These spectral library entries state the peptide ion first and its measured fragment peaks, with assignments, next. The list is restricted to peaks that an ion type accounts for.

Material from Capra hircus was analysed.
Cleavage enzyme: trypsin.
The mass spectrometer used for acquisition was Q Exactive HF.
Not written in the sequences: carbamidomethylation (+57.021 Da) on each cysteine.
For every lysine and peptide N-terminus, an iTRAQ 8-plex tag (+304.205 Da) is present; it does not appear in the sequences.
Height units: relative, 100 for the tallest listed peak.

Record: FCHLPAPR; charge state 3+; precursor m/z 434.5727
721.367 1 [a(3)+]
612.307 12 [b(2)+]
584.312 10 [a(2)+]
553.344 4 [y(5)+]
452.277 20 [b(1)+]
440.262 37 [y(4)+]
424.286 4 [a(1)+]
423.237 2 [y(4)-NH3+]
375.189 2 [b(3)++]
343.209 4 [y(3)+]
326.183 2 [y(3)-NH3+]
272.173 7 [y(2)+]
255.146 21 [y(2)-NH3+]
254.161 1 [y(2)-H2O+]
251.149 2 [int. HL]
223.158 2 [int. HL-CO]
220.636 1 [y(4)++]
175.119 17 [y(1)+]
169.097 4 [int. PA]
158.093 7 [y(1)-NH3+]
133.043 12 [imm(C(cam))]
112.087 3 [imm(R-NH3)]
110.071 100 [imm(H)]
ID confidence: 99%